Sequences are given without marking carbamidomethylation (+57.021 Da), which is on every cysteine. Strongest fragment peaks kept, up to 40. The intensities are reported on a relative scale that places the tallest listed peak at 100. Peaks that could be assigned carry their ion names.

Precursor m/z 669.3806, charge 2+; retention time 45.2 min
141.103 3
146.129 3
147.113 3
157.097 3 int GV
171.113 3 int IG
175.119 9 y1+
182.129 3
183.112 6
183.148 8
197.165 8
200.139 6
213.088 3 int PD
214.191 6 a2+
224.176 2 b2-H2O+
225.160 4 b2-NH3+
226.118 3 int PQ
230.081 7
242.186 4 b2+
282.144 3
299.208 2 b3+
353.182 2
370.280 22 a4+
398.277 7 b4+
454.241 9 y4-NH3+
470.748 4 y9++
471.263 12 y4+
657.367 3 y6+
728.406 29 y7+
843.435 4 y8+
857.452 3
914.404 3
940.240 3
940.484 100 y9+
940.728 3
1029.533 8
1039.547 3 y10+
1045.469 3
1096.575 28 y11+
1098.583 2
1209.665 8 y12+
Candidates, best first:
#1 KIGVPDASVPQAR (prob. 99%)
Modified residues: none; Elemental formula: C58H100N18O18; Calculated mass: 1336.7463 Da; Source protein: Succinate--CoA ligase [ADP-forming] subunit beta (sucC, Q1LR71); Position in protein: 166-178; Observed mass: 1336.747 Da; Order not fixed by the main ion series: S8-V9, P10-A12

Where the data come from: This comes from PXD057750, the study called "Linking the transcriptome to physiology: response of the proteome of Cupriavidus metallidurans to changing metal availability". The origin of the sample is Cupriavidus metallidurans CH34. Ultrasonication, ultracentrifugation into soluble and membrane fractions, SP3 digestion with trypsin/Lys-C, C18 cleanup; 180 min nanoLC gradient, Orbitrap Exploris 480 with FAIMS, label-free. Sample details: medium: Tris-buffered mineral salt medium with sodium gluconate. The protease here was trypsin. Fragmentation: HCD; instrument: Orbitrap Exploris 480.